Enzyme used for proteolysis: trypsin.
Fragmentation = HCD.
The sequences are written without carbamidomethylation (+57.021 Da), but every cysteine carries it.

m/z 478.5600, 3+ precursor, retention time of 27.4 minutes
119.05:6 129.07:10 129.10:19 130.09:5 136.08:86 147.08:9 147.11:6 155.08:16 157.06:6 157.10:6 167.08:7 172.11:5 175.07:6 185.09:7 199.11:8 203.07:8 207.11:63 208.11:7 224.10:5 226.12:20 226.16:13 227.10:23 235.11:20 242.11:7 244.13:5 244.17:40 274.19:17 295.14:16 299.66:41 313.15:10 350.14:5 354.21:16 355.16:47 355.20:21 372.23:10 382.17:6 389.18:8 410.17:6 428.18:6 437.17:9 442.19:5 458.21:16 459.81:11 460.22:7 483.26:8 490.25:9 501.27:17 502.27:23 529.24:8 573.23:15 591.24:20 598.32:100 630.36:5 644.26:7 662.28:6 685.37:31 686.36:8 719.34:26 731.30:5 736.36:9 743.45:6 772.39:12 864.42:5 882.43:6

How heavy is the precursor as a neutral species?
1432.658 Da = 3 × (m/z − 1.00728).

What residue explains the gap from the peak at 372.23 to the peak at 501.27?
Observed difference: 129.04. Matching residue: glutamate (E). Residue mass: 129.04.

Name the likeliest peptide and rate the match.
- YADSPGASSPEQPK - 99%

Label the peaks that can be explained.
internal-GA at 129.07 | y1-H2O at 129.10 | y1-NH3 at 130.09 | imm. Y at 136.08 | internal-SS-CO at 147.08 | y1 at 147.11 | internal-PG at 155.08 | internal-SS-H2O at 157.06 | internal-SP-CO at 157.10 | internal-SP-H2O at 167.08 | internal-SS at 175.07 | internal-SP at 185.09 | internal-PE-CO at 199.11 | internal-DS at 203.07 | a2 at 207.11 | internal-SPG-H2O at 224.10 | internal-QP at 226.12 | y2-H2O at 226.16 | internal-PE at 227.10 | b2 at 235.11 | internal-SPG at 242.11 | y2 at 244.17 | y5 2+ at 299.66 | internal-SPGA at 313.15 | b3 at 350.14 | y3-H2O at 354.21 | internal-PEQ at 355.16 | y3-NH3 at 355.20 | y3 at 372.23 | b4 at 437.17 | internal-SPEQ at 442.19 | y4-H2O at 483.26 | y10-H2O 2+ at 490.25 | y4 at 501.27 | b6-H2O at 573.23 | b6 at 591.24 | y5 at 598.32 | b7-H2O at 644.26 | b7 at 662.28 | b8-H2O at 731.30 | y7 at 772.39 | y9-H2O at 882.43

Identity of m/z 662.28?
Identity of m/z 662.28: b7 - the first 7 residues (YADSPGA), charge 1+.

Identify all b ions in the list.
b2, b3, b4, b6 and b7.

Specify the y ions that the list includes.
y1, y2, y3, y4, y5 and y7.